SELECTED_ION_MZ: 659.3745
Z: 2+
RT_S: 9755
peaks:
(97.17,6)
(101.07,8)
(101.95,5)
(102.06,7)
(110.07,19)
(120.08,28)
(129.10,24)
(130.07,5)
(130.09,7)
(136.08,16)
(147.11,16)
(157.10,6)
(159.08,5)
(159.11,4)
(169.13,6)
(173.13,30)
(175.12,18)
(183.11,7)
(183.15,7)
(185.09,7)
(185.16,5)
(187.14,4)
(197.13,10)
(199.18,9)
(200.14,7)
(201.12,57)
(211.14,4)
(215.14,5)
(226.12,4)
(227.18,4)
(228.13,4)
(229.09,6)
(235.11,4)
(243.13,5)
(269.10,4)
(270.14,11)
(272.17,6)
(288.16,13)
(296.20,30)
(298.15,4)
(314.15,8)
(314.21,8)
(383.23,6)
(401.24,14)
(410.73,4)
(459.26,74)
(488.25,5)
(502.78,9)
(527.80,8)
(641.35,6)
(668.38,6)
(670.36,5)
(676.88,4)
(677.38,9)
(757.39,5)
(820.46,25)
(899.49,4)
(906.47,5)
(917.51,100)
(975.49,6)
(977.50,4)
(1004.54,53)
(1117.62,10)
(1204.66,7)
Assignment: ISISPPTNFLTK
Match confidence: 99%
Elemental formula: C61H100N14O18; Theoretical neutral mass: 1316.7340 Da; Matched intensity: 71%; Backbone bonds with an ion: 6 of 11; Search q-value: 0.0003; Source protein: Ribonuclease 3 (drosha, Q7KNF1); Species: Drosophila melanogaster
Peak assignments:
| m/z | ion |
|---|---|
| 147.11 | y1 |
| 820.46 | y7 |
| 410.73 | y7^2 |
| 917.51 | y8 |
| 459.26 | y8^2 |
| 1004.54 | y9 |
| 502.78 | y9^2 |
| 1117.62 | y10 |
| 1204.66 | y11 |
| 201.12 | b2 |
| 314.21 | b3 |
| 401.24 | b4 |
| 129.10 | y1-18 |
| 130.09 | y1-17 |
| 899.49 | y8-18 |
| 183.11 | b2-18 |
| 296.20 | b3-18 |
| 383.23 | b4-18 |
| 173.13 | a2 |
| 157.10 | internal SP-28 |
| 185.09 | internal SP |
| 187.14 | internal LT-28 |
| 197.13 | internal LT-18 |
| 215.14 | internal LT |
| 270.14 | internal SIS-18 |
| 288.16 | internal SIS |
| 670.36 | internal PPTNFL |
| 120.08 | imm. F |

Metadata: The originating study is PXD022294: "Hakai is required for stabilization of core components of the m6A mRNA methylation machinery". Organism: Drosophila melanogaster. S2R+ cells depleted by dsRNA over 6 days, MG132 for 6 h before RIPA lysis; SILAC heavy/light lysates mixed 1:1, in-gel trypsin digestion, C18 StageTips; LC-MS/MS on Q Exactive Plus, MaxQuant quantification. Protease used: trypsin. The fragmentation method was HCD, and the measurements were made on Q Exactive Plus.